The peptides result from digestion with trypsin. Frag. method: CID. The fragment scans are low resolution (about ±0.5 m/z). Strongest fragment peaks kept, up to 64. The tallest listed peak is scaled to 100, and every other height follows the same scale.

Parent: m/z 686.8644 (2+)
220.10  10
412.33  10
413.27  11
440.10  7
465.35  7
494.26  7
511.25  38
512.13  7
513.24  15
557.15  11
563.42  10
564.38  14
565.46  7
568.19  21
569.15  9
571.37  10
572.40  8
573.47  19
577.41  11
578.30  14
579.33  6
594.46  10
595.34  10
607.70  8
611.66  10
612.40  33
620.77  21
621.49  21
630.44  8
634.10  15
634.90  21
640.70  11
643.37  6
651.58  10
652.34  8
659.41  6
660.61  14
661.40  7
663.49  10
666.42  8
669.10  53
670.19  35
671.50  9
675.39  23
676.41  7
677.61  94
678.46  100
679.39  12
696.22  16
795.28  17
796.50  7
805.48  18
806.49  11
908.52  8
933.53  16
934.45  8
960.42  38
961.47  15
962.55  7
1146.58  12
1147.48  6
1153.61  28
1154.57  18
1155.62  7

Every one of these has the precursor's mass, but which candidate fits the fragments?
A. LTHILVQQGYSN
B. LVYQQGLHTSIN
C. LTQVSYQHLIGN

Answer: A
Totals of matched b and y ions: 15 for A, 4 for B and 3 for C.

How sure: 99%
Ions assigned: 220.10 (y2+), 440.10 (y4+), 568.19 (y5+), 696.22 (y6+), 795.28 (y7+), 908.52 (y8+), 630.44 (y11++), 465.35 (b4+), 578.30 (b5+), 805.48 (b7+), 933.53 (b8+), 1153.61 (b10+), 577.41 (b10++), 659.41 (b6-H2O+), 677.61 (precursor-H2O++), 569.15 (y5+ isotope), 579.33 (b5+ isotope), 806.49 (b7+ isotope), 934.45 (b8+ isotope), 1154.57 (b10+ isotope)